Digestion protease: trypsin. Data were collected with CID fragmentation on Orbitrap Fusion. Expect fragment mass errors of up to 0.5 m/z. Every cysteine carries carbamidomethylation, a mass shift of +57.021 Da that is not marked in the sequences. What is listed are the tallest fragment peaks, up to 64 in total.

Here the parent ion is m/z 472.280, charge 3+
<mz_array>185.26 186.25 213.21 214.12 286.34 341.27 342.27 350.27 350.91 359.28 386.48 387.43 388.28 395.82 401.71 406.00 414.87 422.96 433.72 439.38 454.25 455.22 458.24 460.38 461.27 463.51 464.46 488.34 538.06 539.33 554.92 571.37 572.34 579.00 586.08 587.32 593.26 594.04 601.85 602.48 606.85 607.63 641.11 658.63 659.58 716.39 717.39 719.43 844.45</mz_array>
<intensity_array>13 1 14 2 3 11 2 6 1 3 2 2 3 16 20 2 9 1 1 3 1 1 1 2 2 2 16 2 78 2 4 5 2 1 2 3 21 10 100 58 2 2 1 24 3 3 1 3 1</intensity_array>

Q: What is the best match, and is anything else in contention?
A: VLQFVEKPDLAR - 0.99

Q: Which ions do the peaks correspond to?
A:
  601.85 y10^2+
  538.06 y9^2+
  658.63 y11^2+
  593.26 y10-NH3^2+ or y10-H2O^2+
  401.71 y10^3+
  464.46 y8^2+
  213.21 b2
  185.26 a2
  414.87 y7^2+
  571.37 y5
  439.38 y11^3+
  286.34 y5^2+
  716.39 b6
  587.32 b5
  359.28 y3
  488.34 b4
  572.34 y5 13C
  717.39 b6 13C

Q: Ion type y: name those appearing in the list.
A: y3, y5, y7, y8, y9, y10 and y11.

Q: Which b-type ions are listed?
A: b2, b4, b5 and b6.